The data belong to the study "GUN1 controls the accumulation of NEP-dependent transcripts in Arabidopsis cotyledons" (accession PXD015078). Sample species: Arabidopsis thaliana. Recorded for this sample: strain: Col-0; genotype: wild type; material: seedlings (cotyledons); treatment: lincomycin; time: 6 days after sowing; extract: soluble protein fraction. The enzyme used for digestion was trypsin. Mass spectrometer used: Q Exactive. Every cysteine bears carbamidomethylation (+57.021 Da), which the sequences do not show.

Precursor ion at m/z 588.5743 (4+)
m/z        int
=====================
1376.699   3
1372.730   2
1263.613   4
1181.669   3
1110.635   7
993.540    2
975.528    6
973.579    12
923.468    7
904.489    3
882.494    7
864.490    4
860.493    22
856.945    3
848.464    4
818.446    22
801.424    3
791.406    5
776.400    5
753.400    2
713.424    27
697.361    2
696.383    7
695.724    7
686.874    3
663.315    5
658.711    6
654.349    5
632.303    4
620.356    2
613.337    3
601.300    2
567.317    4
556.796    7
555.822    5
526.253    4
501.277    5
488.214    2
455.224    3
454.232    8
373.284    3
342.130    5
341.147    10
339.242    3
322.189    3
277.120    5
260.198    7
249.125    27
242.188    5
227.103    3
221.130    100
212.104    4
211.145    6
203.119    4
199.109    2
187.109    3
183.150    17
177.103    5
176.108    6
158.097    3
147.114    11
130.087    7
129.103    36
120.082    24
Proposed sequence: TFEPIKPEDLAHLFPNELIK
Probability: 0.99
Modifications: none | Formula: C111H171N25O31 | Calculated mass: 2350.2573 Da | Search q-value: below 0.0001 | Observed mass: 2350.268 Da
Peak identities: 120.08 = Imm-F, 129.10 = y1-H2O, 130.09 = y1-NH3, 147.11 = y1, 183.15 = int(PI-CO), 199.11 = int(EP-CO), 211.15 = int(PI), 212.10 = int(PN), 221.13 = a2, 227.10 = int(EP), 242.19 = y2-H2O, 249.13 = b2, 260.20 = y2, 277.12 = int(FE), 322.19 = int(LAH), 339.24 = int(PIK), 341.15 = int(PNE), 342.13 = int(PED), 373.28 = y3, 454.23 = int(PNEL), 488.21 = int(FPNE), 526.25 = int(PEDLA), 555.82 = y9++, 567.32 = int(PNELI), 658.71 = y17+++, 663.32 = int(PEDLAH), 713.42 = y6, 818.45 = y14++, 860.49 = y7, 882.49 = y15++, 973.58 = y8, 1110.64 = y9, 1181.67 = y10